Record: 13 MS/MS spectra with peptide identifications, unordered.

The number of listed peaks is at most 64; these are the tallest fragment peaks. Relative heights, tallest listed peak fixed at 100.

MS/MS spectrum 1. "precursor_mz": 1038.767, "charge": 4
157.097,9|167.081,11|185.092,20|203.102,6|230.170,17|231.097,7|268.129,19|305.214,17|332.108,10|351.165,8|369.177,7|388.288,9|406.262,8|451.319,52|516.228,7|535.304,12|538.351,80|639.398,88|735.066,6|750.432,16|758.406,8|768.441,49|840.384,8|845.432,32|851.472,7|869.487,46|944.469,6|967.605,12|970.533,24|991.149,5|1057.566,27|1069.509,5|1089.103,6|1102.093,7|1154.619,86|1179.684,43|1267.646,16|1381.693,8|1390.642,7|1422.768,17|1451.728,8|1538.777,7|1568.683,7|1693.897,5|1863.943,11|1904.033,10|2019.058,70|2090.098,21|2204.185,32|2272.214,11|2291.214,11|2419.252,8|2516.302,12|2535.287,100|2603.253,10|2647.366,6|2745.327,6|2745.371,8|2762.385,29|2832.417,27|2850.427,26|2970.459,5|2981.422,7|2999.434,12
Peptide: [+304.2071]-TEK[+304.2071]PDQDRDPIDALSEDLDSC[+45.9877]PSTTETSK[+304.2071] - probable
Assigned peaks:
451.319: y(1) +K[+304.2071]
538.351: y(2) +S
639.398: y(3) +T
768.441: y(4) +E
869.487: y(5) +T
970.533: y(6) +T
1057.566: y(7) +S
1154.619: y(8) +P
1390.642: y(10) +SC[+45.9877]
406.262: b(1) +[+304.2071]-T
535.304: b(2) +E
967.605: b(3) +K[+304.2071]
1179.684: b(5) +PD
1422.768: b(7) +QD
1693.897: b(9) +RD
1904.033: b(11) +PI
2019.058: b(12) +D
2090.098: b(13) +A
1102.093: b(14) 2+ +L
735.066: b(14) 3+
2419.252: b(16) +SE
1267.646: b(17) 2+ +D
845.432: b(17) 3+
2647.366: b(18) +L
2762.385: b(19) +D
1381.693: b(19) 2+
750.432: y(4)-H2O
851.472: y(5)-H2O
2272.214: b(15)-H2O
2745.371: b(19)-NH3
2832.417: b(20)-NH3
157.097: int(PS-CO)
167.081: int(PS-H2O)
185.092: int(PS)
203.102: int(TT)
231.097: int(TE)
332.108: int(SED)
516.228: int(PSTTE)
305.214: cleaved tag

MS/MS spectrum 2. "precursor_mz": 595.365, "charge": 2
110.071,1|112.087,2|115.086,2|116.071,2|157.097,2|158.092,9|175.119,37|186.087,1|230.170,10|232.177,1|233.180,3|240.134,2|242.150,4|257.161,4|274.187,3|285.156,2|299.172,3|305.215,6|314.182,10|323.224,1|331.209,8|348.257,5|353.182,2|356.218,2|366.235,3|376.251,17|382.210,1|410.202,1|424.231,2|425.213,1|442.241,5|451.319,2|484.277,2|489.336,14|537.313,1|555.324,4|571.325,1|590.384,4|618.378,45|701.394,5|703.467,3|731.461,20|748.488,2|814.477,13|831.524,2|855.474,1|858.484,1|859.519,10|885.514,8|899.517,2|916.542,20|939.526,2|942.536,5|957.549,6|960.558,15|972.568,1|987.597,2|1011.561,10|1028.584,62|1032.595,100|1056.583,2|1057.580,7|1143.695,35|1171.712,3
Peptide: [TMTpro]-ALELQGVR - secure
Assigned peaks:
175.119: y(1) +R
274.187: y(2) +V
331.209: y(3) +G
701.394: y(6) +ELQ
814.477: y(7) +L
376.251: b(1) +[TMTpro]-A
489.336: b(2) +L
618.378: b(3) +E
731.461: b(4) +L
859.519: b(5) +Q
916.542: b(6) +G
158.092: y(1)-NH3
257.161: y(2)-NH3
314.182: y(3)-NH3
442.241: y(4)-NH3
555.324: y(5)-NH3
899.517: b(6)-NH3
348.257: a(1)
590.384: a(3)
703.467: a(4)
831.524: a(5)
157.097: int(GV)
186.087: int(QG)
242.150: int(LQ)
285.156: int(QGV)
299.172: int(LQG)
356.218: int(LEL)
484.277: int(LELQ)
112.087: immonium R-NH3
305.215: cleaved tag

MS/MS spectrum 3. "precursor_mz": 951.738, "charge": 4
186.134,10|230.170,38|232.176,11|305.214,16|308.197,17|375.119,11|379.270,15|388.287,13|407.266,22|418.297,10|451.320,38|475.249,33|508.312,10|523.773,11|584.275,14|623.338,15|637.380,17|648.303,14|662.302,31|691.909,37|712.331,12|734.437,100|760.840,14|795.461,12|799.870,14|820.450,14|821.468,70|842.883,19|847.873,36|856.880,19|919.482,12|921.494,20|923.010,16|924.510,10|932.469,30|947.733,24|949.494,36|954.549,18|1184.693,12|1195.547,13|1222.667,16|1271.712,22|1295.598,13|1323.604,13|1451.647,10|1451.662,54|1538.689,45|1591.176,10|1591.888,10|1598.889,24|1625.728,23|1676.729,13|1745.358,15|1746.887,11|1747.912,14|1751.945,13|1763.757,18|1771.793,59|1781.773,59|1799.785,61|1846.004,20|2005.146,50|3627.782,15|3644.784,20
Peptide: [+304.2071]-TREEEPC[+45.9877]QQSSSSPPLVTDK[+304.2071]ESPGEK[+304.2071] - probable
Assigned peaks:
451.320: y(1) +K[+304.2071]
637.380: y(3) +GE
734.437: y(4) +P
821.468: y(5) +S
691.909: y(7) 2+ +K[+304.2071]E
1598.889: y(9) +TD
954.549: y(12) 2+ +PLV
2005.146: y(13) +P
820.450: b(4)
949.494: b(5) +E
475.249: b(5) 2+
523.773: b(6) 2+ +P
1195.547: b(7) +C[+45.9877]
1323.604: b(8) +Q
662.302: b(8) 2+
1451.662: b(9) +Q
1538.689: b(10) +S
1625.728: b(11) +S
856.880: b(12) 2+ +S
1799.785: b(13) +S
932.469: b(5)-NH3
760.840: b(10)-H2O 2+
847.873: b(12)-H2O 2+
1781.773: b(13)-H2O
921.494: a(5)
1295.598: a(8)
1771.793: a(13)
308.197: int(PPL)
375.119: int(PC[+45.9877]Q)
407.266: int(PPLV)
508.312: int(PPLVT)
623.338: int(PPLVTD)
305.214: cleaved tag

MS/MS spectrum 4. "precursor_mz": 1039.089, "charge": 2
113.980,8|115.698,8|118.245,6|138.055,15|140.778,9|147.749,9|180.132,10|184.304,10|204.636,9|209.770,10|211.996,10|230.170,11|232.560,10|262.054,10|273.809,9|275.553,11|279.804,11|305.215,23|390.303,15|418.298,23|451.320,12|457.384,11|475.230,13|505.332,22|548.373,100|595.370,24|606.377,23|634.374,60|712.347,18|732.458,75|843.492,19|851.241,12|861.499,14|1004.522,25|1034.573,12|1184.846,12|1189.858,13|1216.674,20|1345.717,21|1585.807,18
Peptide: [TMTpro]-LSEPGTDLVEPSPK[TMTpro] - secure
Assigned peaks:
451.320: y(1) +K[TMTpro]
548.373: y(2) +P
732.458: y(4) +PS
861.499: y(5) +E
418.298: b(1) +[TMTpro]-L
505.332: b(2) +S
634.374: b(3) +E
1004.522: b(7)
1216.674: b(9) +LV
1345.717: b(10) +E
843.492: y(5)-H2O
390.303: a(1)
606.377: a(3)
305.215: cleaved tag

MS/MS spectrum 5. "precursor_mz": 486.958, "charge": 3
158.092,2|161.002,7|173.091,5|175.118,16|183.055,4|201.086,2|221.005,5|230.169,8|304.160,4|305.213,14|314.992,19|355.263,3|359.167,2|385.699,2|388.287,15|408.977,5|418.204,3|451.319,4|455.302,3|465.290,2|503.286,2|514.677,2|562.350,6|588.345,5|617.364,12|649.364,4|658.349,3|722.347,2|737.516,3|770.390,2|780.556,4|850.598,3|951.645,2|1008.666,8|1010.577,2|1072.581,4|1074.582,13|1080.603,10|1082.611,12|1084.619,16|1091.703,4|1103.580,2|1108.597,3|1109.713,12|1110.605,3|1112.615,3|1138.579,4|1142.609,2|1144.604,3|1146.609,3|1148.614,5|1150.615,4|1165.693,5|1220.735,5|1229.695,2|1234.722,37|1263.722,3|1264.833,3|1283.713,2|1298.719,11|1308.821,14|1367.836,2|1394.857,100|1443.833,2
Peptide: [TMTpro]-K[TMTpro]LTGM[Oxidation]ER - probable
Assigned peaks:
175.118: y(1) +R
304.160: y(2) +E
722.347: y(6)
737.516: b(1) +[TMTpro]-K[TMTpro]
850.598: b(2) +L
951.645: b(3) +T
1008.666: b(4) +G
158.092: y(1)-NH3
658.349: y(6)-CH4SO
1091.703: b(5)-CH4SO
305.213: cleaved tag

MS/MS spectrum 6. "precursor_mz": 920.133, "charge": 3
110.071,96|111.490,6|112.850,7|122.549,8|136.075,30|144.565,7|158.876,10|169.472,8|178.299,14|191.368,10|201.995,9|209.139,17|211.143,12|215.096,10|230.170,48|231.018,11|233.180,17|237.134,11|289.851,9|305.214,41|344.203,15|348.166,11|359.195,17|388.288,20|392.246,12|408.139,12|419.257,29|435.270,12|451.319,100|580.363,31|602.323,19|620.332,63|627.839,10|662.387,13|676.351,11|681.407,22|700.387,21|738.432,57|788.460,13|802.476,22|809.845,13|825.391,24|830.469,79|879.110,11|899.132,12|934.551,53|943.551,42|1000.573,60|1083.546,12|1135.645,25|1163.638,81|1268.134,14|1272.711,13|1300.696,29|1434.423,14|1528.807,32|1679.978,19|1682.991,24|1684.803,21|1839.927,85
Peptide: [+304.2071]-NGGSPIIGYHVEM[+15.9949]C[+45.9877]PVGTEK[+304.2071] - probable
Assigned peaks:
451.319: y(1) +K[+304.2071]
580.363: y(2) +E
681.407: y(3) +T
738.432: y(4) +G
934.551: y(6) +PV
1083.546: y(7) +C[+45.9877]
419.257: b(1) +[+304.2071]-N
620.332: b(4) +GGS
830.469: b(6) +PI
943.551: b(7) +I
1000.573: b(8) +G
1163.638: b(9) +Y
1300.696: b(10) +H
700.387: b(11) 2+ +V
1528.807: b(12) +E
602.323: b(4)-H2O
802.476: a(6)
1135.645: a(9)
209.139: int(HV-CO)
211.143: int(PI)
237.134: int(HV)
110.071: immonium H
136.075: immonium Y
305.214: cleaved tag

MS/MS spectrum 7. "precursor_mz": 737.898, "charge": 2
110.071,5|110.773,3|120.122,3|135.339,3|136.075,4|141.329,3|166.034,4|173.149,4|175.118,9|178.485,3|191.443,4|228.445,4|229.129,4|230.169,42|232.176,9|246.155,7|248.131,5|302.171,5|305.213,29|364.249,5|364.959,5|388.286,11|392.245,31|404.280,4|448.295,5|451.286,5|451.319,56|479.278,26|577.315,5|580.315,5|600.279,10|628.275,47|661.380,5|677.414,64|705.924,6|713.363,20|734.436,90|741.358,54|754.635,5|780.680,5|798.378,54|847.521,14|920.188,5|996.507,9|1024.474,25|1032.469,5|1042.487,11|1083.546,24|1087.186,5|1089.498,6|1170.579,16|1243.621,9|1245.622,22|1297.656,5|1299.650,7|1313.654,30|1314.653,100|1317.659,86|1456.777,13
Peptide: [+304.2071]-SSC[+45.9877]LGPEK[+304.2071] - probable
Assigned peaks:
451.319: y(1) +K[+304.2071]
677.414: y(3) +PE
734.436: y(4) +G
847.521: y(5) +L
996.507: y(6) +C[+45.9877]
1083.546: y(7) +S
392.245: b(1) +[+304.2071]-S
479.278: b(2) +S
628.275: b(3) +C[+45.9877]
741.358: b(4) +L
798.378: b(5) +G
1024.474: b(7) +PE
364.249: a(1)
451.286: a(2)
600.279: a(3)
713.363: a(4)
305.213: cleaved tag

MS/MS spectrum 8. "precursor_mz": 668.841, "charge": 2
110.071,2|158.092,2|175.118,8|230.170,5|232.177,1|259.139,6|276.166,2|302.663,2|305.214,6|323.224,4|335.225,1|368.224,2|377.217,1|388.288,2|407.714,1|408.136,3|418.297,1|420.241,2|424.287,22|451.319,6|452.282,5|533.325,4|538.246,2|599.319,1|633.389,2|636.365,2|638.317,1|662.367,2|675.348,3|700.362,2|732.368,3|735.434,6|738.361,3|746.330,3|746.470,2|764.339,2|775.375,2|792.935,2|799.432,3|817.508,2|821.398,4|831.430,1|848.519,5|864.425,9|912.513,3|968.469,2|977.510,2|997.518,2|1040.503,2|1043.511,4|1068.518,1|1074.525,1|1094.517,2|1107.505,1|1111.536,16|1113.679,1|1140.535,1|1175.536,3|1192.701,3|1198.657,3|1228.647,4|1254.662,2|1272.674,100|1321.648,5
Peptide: [+304.2071]-FM[+15.9949]TVLC[+45.9877]TR - probable
Assigned peaks:
175.118: y(1) +R
276.166: y(2) +T
538.246: y(4) +LC[+45.9877]
738.361: y(6) +TV
452.282: b(1) +[+304.2071]-F
599.319: b(2) +M[+15.9949]
700.362: b(3) +T
799.432: b(4) +V
912.513: b(5) +L
158.092: y(1)-NH3
259.139: y(2)-NH3
408.136: y(3)-NH3
821.398: y(7)-CH4SO
636.365: b(3)-CH4SO
735.434: b(4)-CH4SO
848.519: b(5)-CH4SO
997.518: b(6)-CH4SO
424.287: a(1)
305.214: cleaved tag

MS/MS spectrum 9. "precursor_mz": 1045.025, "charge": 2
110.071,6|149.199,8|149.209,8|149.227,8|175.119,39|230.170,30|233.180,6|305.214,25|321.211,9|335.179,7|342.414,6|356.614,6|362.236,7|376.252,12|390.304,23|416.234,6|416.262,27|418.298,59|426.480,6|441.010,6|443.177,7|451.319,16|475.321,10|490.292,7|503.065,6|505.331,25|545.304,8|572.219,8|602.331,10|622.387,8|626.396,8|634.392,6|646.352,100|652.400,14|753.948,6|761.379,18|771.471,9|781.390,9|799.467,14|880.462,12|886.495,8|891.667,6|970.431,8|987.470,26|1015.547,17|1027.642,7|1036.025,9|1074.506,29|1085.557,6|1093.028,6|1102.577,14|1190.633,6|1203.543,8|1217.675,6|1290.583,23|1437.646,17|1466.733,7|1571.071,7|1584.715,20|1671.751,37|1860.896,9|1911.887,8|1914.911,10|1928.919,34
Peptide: [TMTpro]-LSFFSESPEDTELQR - secure
Assigned peaks:
175.119: y(1) +R
416.262: y(3) +LQ
545.304: y(4) +E
646.352: y(5) +T
761.379: y(6) +D
987.470: y(8) +PE
1074.506: y(9) +S
1203.543: y(10) +E
1290.583: y(11) +S
1437.646: y(12) +F
1584.715: y(13) +F
1671.751: y(14) +S
418.298: b(1) +[TMTpro]-L
505.331: b(2) +S
652.400: b(3) +F
799.467: b(4) +F
886.495: b(5) +S
1015.547: b(6) +E
1102.577: b(7) +S
1914.911: b(14)
634.392: b(3)-H2O
390.304: a(1)
771.471: a(4)
1036.025: prec-H2O 2+
443.177: int(ESPE)
572.219: int(PEDTE)
305.214: cleaved tag

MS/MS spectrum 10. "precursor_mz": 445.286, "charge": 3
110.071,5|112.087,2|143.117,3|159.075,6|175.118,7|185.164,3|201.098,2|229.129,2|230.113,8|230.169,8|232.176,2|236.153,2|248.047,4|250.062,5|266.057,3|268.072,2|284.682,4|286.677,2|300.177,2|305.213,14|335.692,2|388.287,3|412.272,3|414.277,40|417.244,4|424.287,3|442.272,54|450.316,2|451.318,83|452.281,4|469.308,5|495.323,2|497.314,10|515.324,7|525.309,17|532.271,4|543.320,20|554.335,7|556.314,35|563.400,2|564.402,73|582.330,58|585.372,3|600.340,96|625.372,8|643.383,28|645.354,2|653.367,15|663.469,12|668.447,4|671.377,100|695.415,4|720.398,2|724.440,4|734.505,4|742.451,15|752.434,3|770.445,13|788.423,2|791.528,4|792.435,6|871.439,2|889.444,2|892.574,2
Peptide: [TMTpro]-HTGAVLK[TMTpro] - secure
Assigned peaks:
451.318: y(1) +K[TMTpro]
564.402: y(2) +L
663.469: y(3) +V
734.505: y(4) +A
791.528: y(5) +G
892.574: y(6) +T
442.272: b(1) +[TMTpro]-H
543.320: b(2) +T
600.340: b(3) +G
671.377: b(4) +A
770.445: b(5) +V
525.309: b(2)-H2O
582.330: b(3)-H2O
653.367: b(4)-H2O
752.434: b(5)-H2O
414.277: a(1)
515.324: a(2)
643.383: a(4)
742.451: a(5)
159.075: int(TG)
230.113: int(TGA)
110.071: immonium H
305.213: cleaved tag

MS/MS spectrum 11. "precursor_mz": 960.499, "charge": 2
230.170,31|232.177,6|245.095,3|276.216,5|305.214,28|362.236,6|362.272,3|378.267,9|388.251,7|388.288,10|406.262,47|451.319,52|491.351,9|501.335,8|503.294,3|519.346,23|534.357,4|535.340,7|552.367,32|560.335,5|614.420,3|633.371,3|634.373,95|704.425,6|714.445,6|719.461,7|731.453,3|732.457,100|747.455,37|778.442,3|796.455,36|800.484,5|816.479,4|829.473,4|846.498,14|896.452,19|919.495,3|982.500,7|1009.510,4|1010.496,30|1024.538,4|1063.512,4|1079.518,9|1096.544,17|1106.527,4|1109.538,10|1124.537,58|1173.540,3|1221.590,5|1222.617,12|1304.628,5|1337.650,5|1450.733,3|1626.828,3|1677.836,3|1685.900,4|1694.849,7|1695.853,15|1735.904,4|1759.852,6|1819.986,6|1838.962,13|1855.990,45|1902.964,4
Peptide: [+304.2071]-TIDLC[+45.9877]NNPM[+15.9949]TK[+304.2071] - probable
Assigned peaks:
451.319: y(1) +K[+304.2071]
552.367: y(2) +T
796.455: y(4) +PM[+15.9949]
1024.538: y(6) +NN
1173.540: y(7) +C[+45.9877]
406.262: b(1) +[+304.2071]-T
519.346: b(2) +I
634.373: b(3) +D
747.455: b(4) +L
896.452: b(5) +C[+45.9877]
1010.496: b(6) +N
1124.537: b(7) +N
1221.590: b(8) +P
534.357: y(2)-H2O
535.340: y(2)-NH3
732.457: y(4)-CH4SO
778.442: y(4)-H2O
846.498: y(5)-CH4SO
1109.538: y(7)-CH4SO
1222.617: y(8)-CH4SO
1337.650: y(9)-CH4SO
1450.733: y(10)-CH4SO
501.335: b(2)-H2O
1106.527: b(7)-H2O
1304.628: b(9)-CH4SO
378.267: a(1)
491.351: a(2)
719.461: a(4)
982.500: a(6)
1096.544: a(7)
245.095: int(PM[+15.9949])
305.214: cleaved tag

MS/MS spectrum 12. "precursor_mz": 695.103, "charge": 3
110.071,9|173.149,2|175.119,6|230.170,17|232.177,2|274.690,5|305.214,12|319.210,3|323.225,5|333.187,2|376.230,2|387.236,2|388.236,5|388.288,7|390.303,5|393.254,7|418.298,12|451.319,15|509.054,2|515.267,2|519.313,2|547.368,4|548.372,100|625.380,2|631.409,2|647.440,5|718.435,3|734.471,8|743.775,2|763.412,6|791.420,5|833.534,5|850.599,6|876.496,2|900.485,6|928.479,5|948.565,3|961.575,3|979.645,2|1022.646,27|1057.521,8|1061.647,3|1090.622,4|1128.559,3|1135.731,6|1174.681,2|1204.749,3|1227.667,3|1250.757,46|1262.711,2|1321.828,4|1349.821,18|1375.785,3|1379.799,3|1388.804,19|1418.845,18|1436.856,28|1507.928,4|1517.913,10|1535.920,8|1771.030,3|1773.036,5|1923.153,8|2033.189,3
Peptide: [TMTpro]-IK[TMTpro]GDIDVSVPK[TMTpro] - secure
Assigned peaks:
451.319: y(1) +K[TMTpro]
548.372: y(2) +P
274.690: y(2) 2+
647.440: y(3) +V
734.471: y(4) +S
833.534: y(5) +V
948.565: y(6) +D
1061.647: y(7) +I
418.298: b(1) +[TMTpro]-I
850.599: b(2) +K[TMTpro]
1022.646: b(4) +GD
1135.731: b(5) +I
1250.757: b(6) +D
1349.821: b(7) +V
1436.856: b(8) +S
1535.920: b(9) +V
1418.845: b(8)-H2O
1517.913: b(9)-H2O
390.303: a(1)
1321.828: a(7)
1507.928: a(9)
305.214: cleaved tag

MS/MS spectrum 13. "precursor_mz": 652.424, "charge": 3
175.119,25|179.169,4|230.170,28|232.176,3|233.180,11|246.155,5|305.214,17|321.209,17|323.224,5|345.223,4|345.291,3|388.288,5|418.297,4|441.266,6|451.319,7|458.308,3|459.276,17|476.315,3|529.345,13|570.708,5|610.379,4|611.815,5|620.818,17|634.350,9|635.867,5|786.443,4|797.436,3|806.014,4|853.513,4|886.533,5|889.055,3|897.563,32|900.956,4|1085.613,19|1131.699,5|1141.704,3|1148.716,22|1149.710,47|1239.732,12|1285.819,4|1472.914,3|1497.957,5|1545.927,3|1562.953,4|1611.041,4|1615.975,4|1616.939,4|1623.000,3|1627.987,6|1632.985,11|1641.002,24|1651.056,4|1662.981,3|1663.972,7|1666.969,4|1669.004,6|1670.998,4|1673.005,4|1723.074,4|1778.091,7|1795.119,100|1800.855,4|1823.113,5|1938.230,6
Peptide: [TMTpro]-K[TMTpro]K[TMTpro]QEALVAR - probable
Assigned peaks:
175.119: y(1) +R
246.155: y(2) +A
345.223: y(3) +V
458.308: y(4) +L
529.345: y(5) +A
786.443: y(7) +QE
1497.957: b(5)
1611.041: b(6) +L
806.014: b(6) 2+
305.214: cleaved tag

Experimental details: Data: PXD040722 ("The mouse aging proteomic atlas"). Sample organism: Mus musculus. Proteins were subjected to digestion with trypsin. Instrument = Orbitrap Fusion Lumos.